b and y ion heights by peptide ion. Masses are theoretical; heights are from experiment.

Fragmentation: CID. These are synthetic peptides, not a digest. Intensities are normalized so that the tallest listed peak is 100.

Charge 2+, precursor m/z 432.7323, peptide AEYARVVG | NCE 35
175.108;4 y2
201.087;27 b2
251.161;2 y5²⁺
332.692;9 y6²⁺
345.682;9 b6²⁺
364.150;7 b3
395.216;100 b7²⁺
397.214;4 y7²⁺
501.314;14 y5
591.289;4 b5
664.378;67 y6
690.357;18 b6

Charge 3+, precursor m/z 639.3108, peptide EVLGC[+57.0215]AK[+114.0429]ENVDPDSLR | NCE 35
229.118;5 b2
288.203;2 y2
294.161;18 y5²⁺
342.202;3 b3
351.674;10 y6²⁺
375.235;8 y3
399.224;4 b4
401.209;3 y7²⁺
436.718;2 b7²⁺
458.230;11 y8²⁺
490.262;6 y4
501.240;1 b8²⁺
522.751;12 y9²⁺
558.261;5 b9²⁺
559.254;10 b5
587.315;85 y5
607.795;21 b10²⁺
630.292;34 b6
665.309;19 b11²⁺
679.339;35 y11²⁺
702.342;100 y6
713.835;2 b12²⁺
759.354;14 y12²⁺
771.349;8 b13²⁺
787.865;69 y13²⁺
801.410;17 y7
814.865;2 b14²⁺
844.407;77 y14²⁺
871.407;1 b15²⁺
872.429;6 b7
893.941;3 y15²⁺
915.453;6 y8
1001.472;2 b8
1044.496;3 y9

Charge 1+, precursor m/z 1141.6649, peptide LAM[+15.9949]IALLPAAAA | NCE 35
400.219;3 y5
445.248;1 b4
513.303;6 y6
516.285;4 b5
626.387;2 y7
629.369;26 b6
697.424;6 y8
742.453;100 b7
839.506;2 b8
910.543;9 b9
957.544;1 y10
981.580;54 b10
1028.581;2 y11
1052.617;83 b11

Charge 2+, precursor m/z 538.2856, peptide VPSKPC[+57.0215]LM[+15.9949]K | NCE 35
197.128;3 b2
284.160;2 b3
294.148;1 y2
396.709;2 y6²⁺
407.232;1 y3
412.255;6 b4
440.225;8 y7²⁺
465.233;1 b8²⁺
488.751;100 y8²⁺
664.316;33 y5
782.423;2 b7
792.411;4 y6
879.443;16 y7
929.458;4 b8
976.495;3 y8